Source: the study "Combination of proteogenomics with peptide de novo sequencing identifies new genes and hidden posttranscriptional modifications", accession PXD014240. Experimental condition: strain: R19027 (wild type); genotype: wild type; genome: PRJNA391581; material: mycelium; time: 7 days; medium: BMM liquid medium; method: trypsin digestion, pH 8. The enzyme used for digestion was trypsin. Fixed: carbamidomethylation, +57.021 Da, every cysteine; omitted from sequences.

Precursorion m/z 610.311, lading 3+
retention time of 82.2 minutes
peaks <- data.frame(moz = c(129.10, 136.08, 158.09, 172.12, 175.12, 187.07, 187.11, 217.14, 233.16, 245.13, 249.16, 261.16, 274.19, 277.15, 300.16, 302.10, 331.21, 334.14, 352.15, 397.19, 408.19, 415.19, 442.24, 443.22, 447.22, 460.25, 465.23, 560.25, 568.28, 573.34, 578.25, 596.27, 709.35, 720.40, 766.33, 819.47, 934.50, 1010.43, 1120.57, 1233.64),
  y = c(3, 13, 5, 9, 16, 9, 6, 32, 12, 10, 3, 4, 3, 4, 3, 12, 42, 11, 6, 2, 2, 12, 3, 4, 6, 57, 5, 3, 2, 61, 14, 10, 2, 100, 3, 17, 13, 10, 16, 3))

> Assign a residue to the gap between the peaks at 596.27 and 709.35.
Observed difference: 113.08. Matching residue: leucine or isoleucine (L/I). Residue mass: 113.08.

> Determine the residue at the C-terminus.
R, that is, arginine.

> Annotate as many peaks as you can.
175.12 y1, 274.19 y2, 331.21 y3, 460.25 y4, 573.34 y5, 720.40 y6, 819.47 y7, 934.50 y8, 1120.57 y10, 1233.64 y11, 245.13 b2, 596.27 b5, 709.35 b6, 158.09 y1-NH3, 442.24 y4-H2O, 443.22 y4-NH3, 217.14 a2, 568.28 a5, 187.07 internal GE, 233.16 internal FL-CO, 249.16 internal YL-CO, 261.16 internal FL, 277.15 internal YL, 300.16 internal LGE, 302.10 internal GED, 334.14 internal STY-H2O, 352.15 internal STY, 447.22 internal FLEG, 465.23 internal ISTY, 136.08 immonium Y

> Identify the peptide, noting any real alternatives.
MISTYLGEDVFLEGVR
Certainty: 99%
Runners-up: nothing close

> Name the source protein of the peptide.
Aminopeptidase (SMACR_00380, A0A8S8ZP02), residues 508 to 523.

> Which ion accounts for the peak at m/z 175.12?
Ion: y1. m/z: 175.12. Corresponds to the last residue (R), charge 1+.

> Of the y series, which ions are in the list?
y1, y2, y3, y4, y5, y6, y7, y8, y10 and y11.

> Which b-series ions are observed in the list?
b2, b5 and b6.